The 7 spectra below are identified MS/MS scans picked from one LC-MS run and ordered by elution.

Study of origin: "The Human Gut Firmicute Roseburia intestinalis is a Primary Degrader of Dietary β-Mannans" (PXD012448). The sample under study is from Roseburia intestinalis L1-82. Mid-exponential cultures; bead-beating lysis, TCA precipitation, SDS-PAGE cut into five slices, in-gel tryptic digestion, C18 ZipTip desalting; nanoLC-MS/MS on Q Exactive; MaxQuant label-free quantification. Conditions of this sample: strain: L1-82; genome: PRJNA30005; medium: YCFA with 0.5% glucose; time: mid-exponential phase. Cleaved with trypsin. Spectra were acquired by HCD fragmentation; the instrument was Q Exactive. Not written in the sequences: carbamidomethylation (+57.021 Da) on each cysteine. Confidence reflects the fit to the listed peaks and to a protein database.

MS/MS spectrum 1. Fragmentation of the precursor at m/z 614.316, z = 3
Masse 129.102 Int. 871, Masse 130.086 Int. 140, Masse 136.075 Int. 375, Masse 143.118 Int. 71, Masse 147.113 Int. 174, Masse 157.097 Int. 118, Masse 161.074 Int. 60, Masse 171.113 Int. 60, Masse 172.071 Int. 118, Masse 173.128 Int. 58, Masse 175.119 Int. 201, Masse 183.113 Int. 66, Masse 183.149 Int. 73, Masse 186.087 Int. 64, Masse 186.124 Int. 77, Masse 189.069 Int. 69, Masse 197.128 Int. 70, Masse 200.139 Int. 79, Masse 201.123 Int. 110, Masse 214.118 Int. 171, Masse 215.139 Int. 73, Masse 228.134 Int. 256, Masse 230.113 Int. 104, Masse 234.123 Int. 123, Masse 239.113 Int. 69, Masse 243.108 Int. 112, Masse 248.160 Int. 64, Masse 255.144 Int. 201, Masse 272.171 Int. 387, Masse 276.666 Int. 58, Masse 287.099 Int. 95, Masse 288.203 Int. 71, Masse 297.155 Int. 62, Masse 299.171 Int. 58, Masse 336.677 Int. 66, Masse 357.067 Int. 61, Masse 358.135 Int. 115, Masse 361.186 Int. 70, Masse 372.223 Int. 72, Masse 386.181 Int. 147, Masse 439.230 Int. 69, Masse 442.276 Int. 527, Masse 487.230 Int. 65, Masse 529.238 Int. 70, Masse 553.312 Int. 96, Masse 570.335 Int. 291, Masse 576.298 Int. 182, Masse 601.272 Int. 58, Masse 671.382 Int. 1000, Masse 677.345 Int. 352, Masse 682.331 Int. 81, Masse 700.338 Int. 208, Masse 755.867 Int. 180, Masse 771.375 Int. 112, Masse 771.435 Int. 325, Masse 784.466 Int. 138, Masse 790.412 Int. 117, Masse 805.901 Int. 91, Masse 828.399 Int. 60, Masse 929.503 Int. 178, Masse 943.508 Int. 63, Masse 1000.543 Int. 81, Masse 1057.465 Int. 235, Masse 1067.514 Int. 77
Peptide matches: {"TFHTGGVAGNDITQGLPR": 0.99}
Taxon: Roseburia intestinalis
Ion assignments: y(1) = 175.119 | int GGV = 214.118 | int GVA = 228.134 | int AGN = 243.108 | y(2)-NH3 = 255.144 | y(2) = 272.171 | int GND = 287.099 | int QGL = 299.171 | int AGND = 358.135 | b(3) = 386.181 | y(4) = 442.276 | b(4) = 487.230 | b(11)++ = 529.238 | y(5)-NH3 = 553.312 | y(5) = 570.335 | b(6) = 601.272 | y(6) = 671.382 | b(7)-H2O = 682.331 | b(7) = 700.338 | b(8) = 771.375 | y(7) = 784.466 | b(9) = 828.399 | b(11) = 1057.465
Probably mixed in: KVNFVSDYNVTGEAATK/3 at m/z 614.98, with y(1) = 147.113 | y(2) = 248.160 | y(6) = 576.298 | y(7) = 677.345 | b(7) = 790.412 | b(9) = 1067.514

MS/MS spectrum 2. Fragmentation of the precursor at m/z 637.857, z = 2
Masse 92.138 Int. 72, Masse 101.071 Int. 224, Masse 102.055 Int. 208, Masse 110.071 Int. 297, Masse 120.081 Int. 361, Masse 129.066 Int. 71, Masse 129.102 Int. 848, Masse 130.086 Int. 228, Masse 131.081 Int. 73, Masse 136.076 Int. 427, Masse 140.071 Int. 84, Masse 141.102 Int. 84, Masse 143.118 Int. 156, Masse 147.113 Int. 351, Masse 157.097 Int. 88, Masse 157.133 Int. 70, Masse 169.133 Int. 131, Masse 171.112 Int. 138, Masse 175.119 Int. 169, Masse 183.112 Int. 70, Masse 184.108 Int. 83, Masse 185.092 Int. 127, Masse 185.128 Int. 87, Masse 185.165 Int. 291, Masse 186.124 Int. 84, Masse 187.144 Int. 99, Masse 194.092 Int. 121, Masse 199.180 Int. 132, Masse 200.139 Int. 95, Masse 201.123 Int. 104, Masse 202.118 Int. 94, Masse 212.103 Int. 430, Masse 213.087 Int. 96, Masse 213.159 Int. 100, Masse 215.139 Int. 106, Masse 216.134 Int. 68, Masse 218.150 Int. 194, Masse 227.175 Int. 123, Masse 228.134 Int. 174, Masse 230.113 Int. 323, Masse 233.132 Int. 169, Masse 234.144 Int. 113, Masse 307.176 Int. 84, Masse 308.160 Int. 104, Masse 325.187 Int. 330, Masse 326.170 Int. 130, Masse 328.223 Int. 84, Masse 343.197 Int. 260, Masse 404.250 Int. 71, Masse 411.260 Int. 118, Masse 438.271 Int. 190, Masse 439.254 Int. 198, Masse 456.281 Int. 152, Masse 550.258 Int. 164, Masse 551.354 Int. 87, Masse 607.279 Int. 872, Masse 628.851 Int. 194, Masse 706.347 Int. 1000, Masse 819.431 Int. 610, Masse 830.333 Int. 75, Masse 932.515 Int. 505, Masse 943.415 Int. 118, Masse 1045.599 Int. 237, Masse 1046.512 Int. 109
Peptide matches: {"QTILIVGGSSGSR": 0.99}
Taxon: Roseburia intestinalis
Ion assignments: a(1) = 101.071 | int VG-CO = 129.102 | int VG = 157.097 | y(1) = 175.119 | int IV-CO = 185.165 | int TI-CO = 187.144 | int IL-CO = 199.180 | a(2) = 202.118 | b(2)-H2O = 212.103 | b(2)-NH3 = 213.087 | int IV = 213.159 | int TI = 215.139 | int IL = 227.175 | b(2) = 230.113 | b(3)-H2O = 325.187 | b(3)-NH3 = 326.170 | int TIL = 328.223 | b(3) = 343.197 | b(4)-H2O = 438.271 | b(4)-NH3 = 439.254 | b(4) = 456.281 | y(6) = 550.258 | b(5)-H2O = 551.354 | y(7) = 607.279 | precursor-H2O++ = 628.851 | y(8) = 706.347 | y(9) = 819.431 | y(10) = 932.515 | y(11) = 1045.599

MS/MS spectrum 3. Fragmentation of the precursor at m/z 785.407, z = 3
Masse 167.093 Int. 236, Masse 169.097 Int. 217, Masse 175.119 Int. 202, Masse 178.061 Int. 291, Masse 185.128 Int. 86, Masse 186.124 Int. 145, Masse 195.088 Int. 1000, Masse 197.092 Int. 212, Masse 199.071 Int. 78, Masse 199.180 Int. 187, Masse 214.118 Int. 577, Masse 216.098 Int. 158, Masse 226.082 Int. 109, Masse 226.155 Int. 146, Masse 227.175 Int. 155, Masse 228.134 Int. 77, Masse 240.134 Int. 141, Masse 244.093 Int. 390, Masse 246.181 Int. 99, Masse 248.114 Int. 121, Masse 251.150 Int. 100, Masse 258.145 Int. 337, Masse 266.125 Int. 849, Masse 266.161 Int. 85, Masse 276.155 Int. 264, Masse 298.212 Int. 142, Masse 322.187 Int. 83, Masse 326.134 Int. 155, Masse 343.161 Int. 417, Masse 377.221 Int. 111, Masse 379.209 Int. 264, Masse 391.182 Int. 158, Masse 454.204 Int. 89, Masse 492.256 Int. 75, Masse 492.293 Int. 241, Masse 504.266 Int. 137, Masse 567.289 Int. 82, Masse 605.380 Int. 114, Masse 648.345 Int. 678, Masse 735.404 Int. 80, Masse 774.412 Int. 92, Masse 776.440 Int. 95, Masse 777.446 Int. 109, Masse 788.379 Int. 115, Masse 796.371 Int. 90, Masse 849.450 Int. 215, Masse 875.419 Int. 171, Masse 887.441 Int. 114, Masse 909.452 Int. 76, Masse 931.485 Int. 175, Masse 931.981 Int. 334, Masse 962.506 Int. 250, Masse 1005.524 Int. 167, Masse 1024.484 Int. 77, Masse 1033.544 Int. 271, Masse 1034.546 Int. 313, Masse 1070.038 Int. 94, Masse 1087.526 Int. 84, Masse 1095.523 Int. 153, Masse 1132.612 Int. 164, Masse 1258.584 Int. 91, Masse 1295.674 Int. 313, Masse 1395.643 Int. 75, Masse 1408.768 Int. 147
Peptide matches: {"GHALILPKEHYADIYEIDEK": 0.99}
Ion assignments: a(2) = 167.093 | b(2) = 195.088 | b(3)-H2O = 248.114 | y(2)-H2O = 258.145 | b(3) = 266.125 | y(2) = 276.155 | int ALI = 298.212 | int HAL = 322.187 | b(4) = 379.209 | y(3) = 391.182 | int PKEH = 492.256 | b(5) = 492.293 | y(4) = 504.266 | b(6) = 605.380 | y(6) = 796.371 | y(14)++ = 875.419 | y(7) = 909.452 | y(8) = 1024.484 | y(9) = 1095.523 | y(10) = 1258.584 | y(11) = 1395.643
Probably mixed in: GGEDSTKIVAESDNVNSSAIMVK/3 at m/z 784.38, with b(3) = 244.093 | y(2) = 246.181 | y(3) = 377.221 | y(7) = 735.404 | b(8) = 788.379 | y(8) = 849.450 | b(9) = 887.441 | b(11) = 1087.526

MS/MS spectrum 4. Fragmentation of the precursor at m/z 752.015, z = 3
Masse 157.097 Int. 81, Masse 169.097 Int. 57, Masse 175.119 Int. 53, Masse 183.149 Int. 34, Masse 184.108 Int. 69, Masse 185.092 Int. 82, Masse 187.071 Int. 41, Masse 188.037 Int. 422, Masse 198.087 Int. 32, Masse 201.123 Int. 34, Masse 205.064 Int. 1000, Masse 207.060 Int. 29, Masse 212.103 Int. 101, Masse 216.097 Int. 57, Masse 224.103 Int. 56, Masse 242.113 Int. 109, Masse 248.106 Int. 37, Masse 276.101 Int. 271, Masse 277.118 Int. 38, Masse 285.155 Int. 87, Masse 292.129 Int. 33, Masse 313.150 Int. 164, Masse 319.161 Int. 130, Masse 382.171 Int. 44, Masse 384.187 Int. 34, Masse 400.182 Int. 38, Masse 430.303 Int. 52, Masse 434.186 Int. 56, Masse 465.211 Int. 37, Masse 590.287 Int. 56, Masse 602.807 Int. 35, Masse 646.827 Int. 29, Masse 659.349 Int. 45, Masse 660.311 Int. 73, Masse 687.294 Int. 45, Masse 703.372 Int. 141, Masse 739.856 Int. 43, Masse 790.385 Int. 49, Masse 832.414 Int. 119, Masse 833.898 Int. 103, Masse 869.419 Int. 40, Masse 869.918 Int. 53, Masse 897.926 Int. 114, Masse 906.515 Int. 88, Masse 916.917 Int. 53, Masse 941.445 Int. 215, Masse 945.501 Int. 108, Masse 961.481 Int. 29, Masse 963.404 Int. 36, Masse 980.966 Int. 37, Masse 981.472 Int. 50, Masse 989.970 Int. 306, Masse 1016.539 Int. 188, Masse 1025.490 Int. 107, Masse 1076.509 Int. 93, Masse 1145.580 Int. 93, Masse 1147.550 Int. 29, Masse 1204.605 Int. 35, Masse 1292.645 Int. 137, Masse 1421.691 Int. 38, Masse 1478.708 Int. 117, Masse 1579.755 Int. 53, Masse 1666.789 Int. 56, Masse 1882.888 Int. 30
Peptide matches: {"GM[Oxidation]APSGASTGEFEALELRDGDK": 0.99}
Ion assignments: int PS-CO = 157.097 | int AP = 169.097 | int PS = 185.092 | int GE = 187.071 | int SGA-H2O = 198.087 | b(2) = 205.064 | b(3)-CH4SO = 212.103 | int SGA = 216.097 | int PSG-H2O = 224.103 | int PSG = 242.113 | a(3) = 248.106 | b(3) = 276.101 | int EF = 277.118 | int APSG = 313.150 | y(3) = 319.161 | int PSGAS = 400.182 | y(4) = 434.186 | y(5) = 590.287 | y(11)++ = 646.827 | y(19)+++ = 660.311 | y(6) = 703.372 | y(13)++ = 739.856 | y(14)++ = 790.385 | y(7) = 832.414 | y(15)++ = 833.898 | y(16)++ = 869.419 | y(16)++ isotope = 869.918 | y(17)++ = 897.926 | y(18)++ = 941.445 | y(8) = 945.501 | y(19)-H2O++ = 980.966 | y(19)-H2O++ isotope = 981.472 | y(19)++ = 989.970 | y(9) = 1016.539 | y(20)++ = 1025.490 | y(10) = 1145.580 | y(11) = 1292.645 | y(12) = 1421.691 | y(13) = 1478.708 | y(14) = 1579.755 | y(15) = 1666.789

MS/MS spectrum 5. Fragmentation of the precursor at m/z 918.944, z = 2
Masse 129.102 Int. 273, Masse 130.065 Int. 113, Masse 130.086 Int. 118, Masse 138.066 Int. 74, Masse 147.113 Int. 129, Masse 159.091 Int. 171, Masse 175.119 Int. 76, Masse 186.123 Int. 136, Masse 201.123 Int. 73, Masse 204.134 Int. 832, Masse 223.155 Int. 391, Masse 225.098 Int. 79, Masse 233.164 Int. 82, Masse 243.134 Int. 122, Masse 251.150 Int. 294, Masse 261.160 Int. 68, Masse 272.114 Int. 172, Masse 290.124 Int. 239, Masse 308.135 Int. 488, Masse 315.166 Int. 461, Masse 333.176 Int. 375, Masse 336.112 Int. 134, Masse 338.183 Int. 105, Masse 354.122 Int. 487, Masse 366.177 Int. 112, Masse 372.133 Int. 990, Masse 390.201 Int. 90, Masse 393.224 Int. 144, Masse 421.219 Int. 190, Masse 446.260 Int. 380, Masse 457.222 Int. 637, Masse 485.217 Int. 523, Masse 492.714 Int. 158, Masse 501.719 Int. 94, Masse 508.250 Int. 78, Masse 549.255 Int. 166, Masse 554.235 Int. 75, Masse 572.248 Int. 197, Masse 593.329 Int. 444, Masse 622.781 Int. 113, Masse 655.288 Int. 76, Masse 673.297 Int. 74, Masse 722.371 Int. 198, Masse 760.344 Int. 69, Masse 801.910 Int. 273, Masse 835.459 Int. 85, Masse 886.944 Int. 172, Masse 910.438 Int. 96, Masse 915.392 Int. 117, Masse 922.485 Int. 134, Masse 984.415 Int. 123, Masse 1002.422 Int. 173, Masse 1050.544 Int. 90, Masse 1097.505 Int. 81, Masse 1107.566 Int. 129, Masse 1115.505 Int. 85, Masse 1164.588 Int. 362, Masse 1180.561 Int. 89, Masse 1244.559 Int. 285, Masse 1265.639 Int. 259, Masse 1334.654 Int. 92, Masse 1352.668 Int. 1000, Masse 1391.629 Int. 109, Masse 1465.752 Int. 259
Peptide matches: {"M[Oxidation]SHISTGGGASLEFLEGK": 0.98}
Taxon: Roseburia intestinalis
Ion assignments: y(1)-H2O = 129.102 | y(1)-NH3 = 130.086 | y(1) = 147.113 | y(2)-H2O = 186.123 | int IS = 201.123 | y(2) = 204.134 | int HI-CO = 223.155 | int SH = 225.098 | int FL-CO = 233.164 | int LE = 243.134 | int HI = 251.150 | int FL = 261.160 | b(3)-CH4SO = 308.135 | y(3)-H2O = 315.166 | y(3) = 333.176 | int SHI = 338.183 | b(3)-H2O = 354.122 | b(3) = 372.133 | int LEF = 390.201 | b(4)-CH4SO = 421.219 | y(4) = 446.260 | a(4) = 457.222 | b(4) = 485.217 | b(11)-H2O++ = 492.714 | b(11)++ = 501.719 | b(5)-CH4SO = 508.250 | b(12)-H2O++ = 549.255 | b(5)-H2O = 554.235 | b(5) = 572.248 | y(5) = 593.329 | b(13)++ = 622.781 | b(6)-H2O = 655.288 | b(6) = 673.297 | y(6) = 722.371 | y(16)++ = 801.910 | y(7) = 835.459 | precursor-CH4SO++ = 886.944 | b(10) = 915.392 | y(8) = 922.485 | b(11)-H2O = 984.415 | b(11) = 1002.422 | y(10) = 1050.544 | b(12)-H2O = 1097.505 | y(11) = 1107.566 | b(12) = 1115.505 | y(12) = 1164.588 | b(13)-CH4SO = 1180.561 | b(13) = 1244.559 | y(13) = 1265.639 | y(14)-H2O = 1334.654 | y(14) = 1352.668 | b(14) = 1391.629 | y(15) = 1465.752

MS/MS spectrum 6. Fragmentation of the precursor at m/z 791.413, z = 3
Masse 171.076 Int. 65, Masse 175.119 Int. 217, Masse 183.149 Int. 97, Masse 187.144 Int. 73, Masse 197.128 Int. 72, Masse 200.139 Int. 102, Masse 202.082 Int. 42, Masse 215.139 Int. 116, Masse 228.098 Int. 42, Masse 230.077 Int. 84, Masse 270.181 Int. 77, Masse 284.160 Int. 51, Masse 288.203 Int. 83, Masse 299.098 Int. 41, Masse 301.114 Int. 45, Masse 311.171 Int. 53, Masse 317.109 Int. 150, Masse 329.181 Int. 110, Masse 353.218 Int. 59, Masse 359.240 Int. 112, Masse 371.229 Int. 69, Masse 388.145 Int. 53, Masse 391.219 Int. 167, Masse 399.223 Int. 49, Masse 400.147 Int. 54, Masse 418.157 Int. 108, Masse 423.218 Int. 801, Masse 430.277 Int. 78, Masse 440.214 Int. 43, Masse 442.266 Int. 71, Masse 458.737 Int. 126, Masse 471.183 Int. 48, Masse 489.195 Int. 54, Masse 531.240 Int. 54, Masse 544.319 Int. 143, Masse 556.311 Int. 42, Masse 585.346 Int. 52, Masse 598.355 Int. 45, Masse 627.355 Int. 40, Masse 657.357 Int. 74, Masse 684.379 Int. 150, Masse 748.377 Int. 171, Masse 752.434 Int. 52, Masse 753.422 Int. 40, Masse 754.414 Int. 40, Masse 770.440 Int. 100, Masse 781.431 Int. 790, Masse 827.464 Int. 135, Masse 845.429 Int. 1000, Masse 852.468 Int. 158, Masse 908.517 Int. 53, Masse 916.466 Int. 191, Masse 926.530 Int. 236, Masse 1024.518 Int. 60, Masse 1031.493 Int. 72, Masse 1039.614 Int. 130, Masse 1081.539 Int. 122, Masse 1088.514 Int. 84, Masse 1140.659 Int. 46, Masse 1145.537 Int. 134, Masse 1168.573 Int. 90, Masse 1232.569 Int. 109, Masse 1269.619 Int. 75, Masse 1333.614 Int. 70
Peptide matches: {"AKEINTIGVLTSGGDAPGM[Oxidation]NAAIR": 0.99}
Taxon: Roseburia intestinalis
Ion assignments: y(1) = 175.119 | int TI-CO = 187.144 | int TI-H2O = 197.128 | b(2) = 200.139 | int SGG = 202.082 | int TI = 215.139 | int GGD = 230.077 | int IGV = 270.181 | y(2) = 288.203 | int GGDA = 301.114 | b(3)-H2O = 311.171 | int SGGD = 317.109 | b(3) = 329.181 | int KEI-H2O = 353.218 | y(3) = 359.240 | int KEI = 371.229 | y(8)-CH4SO++ = 391.219 | y(8)++ = 423.218 | y(4) = 430.277 | b(4) = 442.266 | y(9)++ = 458.737 | y(5) = 544.319 | b(5) = 556.311 | y(6)-CH4SO = 627.355 | b(6) = 657.357 | y(7)-CH4SO = 684.379 | y(7) = 748.377 | b(7)-H2O = 752.434 | b(7) = 770.440 | y(8)-CH4SO = 781.431 | b(8) = 827.464 | y(8) = 845.429 | y(9)-CH4SO = 852.468 | b(9)-H2O = 908.517 | y(9) = 916.466 | b(9) = 926.530 | y(11)-CH4SO = 1024.518 | y(10) = 1031.493 | b(10) = 1039.614 | y(12)-CH4SO = 1081.539 | y(11) = 1088.514 | b(11) = 1140.659 | y(12) = 1145.537 | y(13)-CH4SO = 1168.573 | y(13) = 1232.569 | y(14)-CH4SO = 1269.619 | y(14) = 1333.614

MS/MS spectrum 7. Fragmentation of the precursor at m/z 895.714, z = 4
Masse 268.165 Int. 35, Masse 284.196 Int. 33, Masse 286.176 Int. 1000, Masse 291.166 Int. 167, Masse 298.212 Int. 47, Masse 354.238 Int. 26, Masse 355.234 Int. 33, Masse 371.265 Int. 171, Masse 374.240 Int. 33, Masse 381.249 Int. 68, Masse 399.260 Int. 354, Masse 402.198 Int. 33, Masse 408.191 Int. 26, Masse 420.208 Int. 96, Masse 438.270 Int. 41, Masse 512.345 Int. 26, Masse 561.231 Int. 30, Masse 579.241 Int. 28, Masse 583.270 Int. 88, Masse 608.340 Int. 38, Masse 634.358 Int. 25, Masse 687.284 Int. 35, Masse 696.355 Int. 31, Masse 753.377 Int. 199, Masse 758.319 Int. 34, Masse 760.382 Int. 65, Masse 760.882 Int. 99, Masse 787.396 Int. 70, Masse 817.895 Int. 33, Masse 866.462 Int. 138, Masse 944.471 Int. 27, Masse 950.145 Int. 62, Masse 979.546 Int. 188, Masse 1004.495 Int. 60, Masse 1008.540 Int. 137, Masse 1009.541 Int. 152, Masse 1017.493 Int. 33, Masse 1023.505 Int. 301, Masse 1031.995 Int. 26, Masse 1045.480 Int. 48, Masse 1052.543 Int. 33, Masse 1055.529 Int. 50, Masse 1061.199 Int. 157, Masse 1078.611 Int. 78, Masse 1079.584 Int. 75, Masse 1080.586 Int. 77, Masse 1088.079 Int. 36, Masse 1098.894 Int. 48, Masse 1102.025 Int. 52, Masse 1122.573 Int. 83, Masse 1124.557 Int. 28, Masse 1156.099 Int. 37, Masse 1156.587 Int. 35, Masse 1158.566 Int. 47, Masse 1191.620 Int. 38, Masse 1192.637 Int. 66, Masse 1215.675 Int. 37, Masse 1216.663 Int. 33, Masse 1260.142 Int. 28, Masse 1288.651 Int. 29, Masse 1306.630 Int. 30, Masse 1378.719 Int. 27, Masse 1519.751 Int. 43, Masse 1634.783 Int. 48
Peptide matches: {"TIAIIGYGSQGHAHALNLKDSGCHVIIGLYEGSK": 0.99}
Taxon: Roseburia intestinalis
Ion assignments: b(3)-H2O = 268.165 | int IIG = 284.196 | b(3) = 286.176 | y(3) = 291.166 | int IAI = 298.212 | int AIIG = 355.234 | a(4) = 371.265 | b(4)-H2O = 381.249 | b(4) = 399.260 | y(4)-H2O = 402.198 | y(4) = 420.208 | b(5) = 512.345 | y(5) = 583.270 | y(11)++ = 608.340 | y(6) = 696.355 | y(7) = 753.377 | y(14)++ = 760.382 | y(14)++ isotope = 760.882 | y(15)++ = 817.895 | y(8) = 866.462 | y(27)+++ = 950.145 | y(9) = 979.546 | y(28)+++ = 1004.495 | y(29)+++ = 1023.505 | y(30)+++ = 1061.199 | y(10) = 1078.611 | y(31)+++ = 1098.894 | y(32)+++ = 1122.573 | y(21)++ = 1156.099 | y(22)++ = 1191.620 | y(11) = 1215.675 | y(23)++ = 1260.142 | y(24)++ = 1288.651 | y(14) = 1519.751 | y(15) = 1634.783